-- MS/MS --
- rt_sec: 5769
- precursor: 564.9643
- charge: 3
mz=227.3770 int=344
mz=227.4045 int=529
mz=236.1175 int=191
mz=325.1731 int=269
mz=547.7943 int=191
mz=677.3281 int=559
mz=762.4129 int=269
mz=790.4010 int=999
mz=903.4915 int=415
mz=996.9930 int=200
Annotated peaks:
677.3281: b5
762.4129: a6
790.4010: b6
903.4915: b7
Sequence: DYREIILSQDALEK (prob. 0.60); else another sequence or form (prob. 0.40)

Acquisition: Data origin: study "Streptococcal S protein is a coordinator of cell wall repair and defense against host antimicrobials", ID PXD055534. The material is from Streptococcus pneumoniae D39. Digestion: trypsin. Mass spectrometer used: Orbitrap Exploris 480.